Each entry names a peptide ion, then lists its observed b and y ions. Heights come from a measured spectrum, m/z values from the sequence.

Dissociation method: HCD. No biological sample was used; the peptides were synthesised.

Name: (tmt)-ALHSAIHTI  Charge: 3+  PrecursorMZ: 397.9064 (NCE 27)
132.102=16 (y1),233.150=34 (y2),276.179=43 (b3^2+),301.207=22 (b1),319.695=27 (b4^2+),355.213=48 (b5^2+),370.208=11 (y3),411.755=30 (b6^2+),
414.291=100 (b2),480.285=33 (b7^2+),530.809=15 (b8^2+),551.350=9 (b3),641.362=16 (y6),709.419=21 (b5),822.503=41 (b6)

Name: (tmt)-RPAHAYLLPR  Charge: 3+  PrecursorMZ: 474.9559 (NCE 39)
175.119=32 (y1),193.639=5 (b1^2+),272.172=21 (y2),277.684=4 (b3^2+),346.214=33 (b4^2+),381.732=44 (b5^2+),385.256=13 (y3),386.271=6 (b1),
435.253=6 (y7^2+),463.264=100 (b6^2+),498.340=31 (y4),519.806=61 (b7^2+),554.361=8 (b3),576.348=14 (b8^2+),661.403=48 (y5),691.420=4 (b4),
732.440=49 (y6),869.499=7 (y7),925.521=4 (b6),1037.589=11 (y9),1038.605=8 (b7)

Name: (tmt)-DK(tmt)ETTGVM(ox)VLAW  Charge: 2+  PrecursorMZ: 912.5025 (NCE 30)
205.097=7 (y1),276.134=6 (y2),345.197=4 (b1),389.218=1 (y3),545.811=4 (b6^2+),595.345=19 (b7^2+),668.863=86 (b8^2+),718.397=100 (b9^2+),
774.939=83 (b10^2+),810.458=54 (b11^2+),831.498=1 (b3),1033.593=1 (b5),1090.615=1 (b6),1189.683=4 (b7),1336.718=2 (b8),1435.787=2 (b9)